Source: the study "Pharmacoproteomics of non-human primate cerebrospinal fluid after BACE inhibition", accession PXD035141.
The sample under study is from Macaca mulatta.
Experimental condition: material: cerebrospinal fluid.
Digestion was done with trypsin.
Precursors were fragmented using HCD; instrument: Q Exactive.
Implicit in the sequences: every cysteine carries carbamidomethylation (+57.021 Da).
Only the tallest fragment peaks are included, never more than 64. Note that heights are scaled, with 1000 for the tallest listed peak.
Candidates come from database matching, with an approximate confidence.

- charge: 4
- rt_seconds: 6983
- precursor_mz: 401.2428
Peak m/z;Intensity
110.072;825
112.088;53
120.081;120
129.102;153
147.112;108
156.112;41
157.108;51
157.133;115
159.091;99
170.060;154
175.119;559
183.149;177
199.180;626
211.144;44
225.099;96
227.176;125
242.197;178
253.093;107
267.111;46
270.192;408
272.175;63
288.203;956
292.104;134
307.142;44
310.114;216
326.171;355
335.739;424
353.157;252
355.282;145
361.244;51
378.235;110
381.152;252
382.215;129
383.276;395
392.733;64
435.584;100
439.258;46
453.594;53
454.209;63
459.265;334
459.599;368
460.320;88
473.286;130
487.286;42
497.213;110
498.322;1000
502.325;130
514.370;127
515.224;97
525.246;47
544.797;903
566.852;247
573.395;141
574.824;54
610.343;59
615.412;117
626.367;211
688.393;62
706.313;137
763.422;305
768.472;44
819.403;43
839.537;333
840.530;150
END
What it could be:
* RLLAGDHPIDLLLR - near certain, 99%
Formula: C72H124N22O19
Theoretical neutral mass: 1600.9413 Da
Explained intensity: 59%
Order taken from the database: R1-L2, G5-D6, P8-I9
Assignments: [(175.119, "y1 +R"), (288.203, "y2 +L"), (514.370, "y4 +LL"), (839.537, "y7 +PID"), (574.824, "y10(2+) +GDH"), (610.343, "y11(2+) +A"), (270.192, "b2 +RL"), (383.276, "b3 +L"), (626.367, "b6 +AGD"), (763.422, "b7 +H"), (382.215, "b7(2+)"), (487.286, "b9(2+) +PI"), (544.797, "b10(2+) +D"), (157.108, "y1-H2O"), (242.197, "a2"), (355.282, "a3"), (183.149, "internal PI-CO"), (199.180, "internal LL-CO"), (211.144, "internal PI"), (225.099, "internal DH-CO"), (227.176, "internal LL"), (253.093, "internal DH"), (310.114, "internal GDH"), (326.171, "internal PID"), (381.152, "internal AGDH"), (439.258, "internal PIDL"), (110.072, "Imm-H"), (112.088, "Imm-R-NH3")]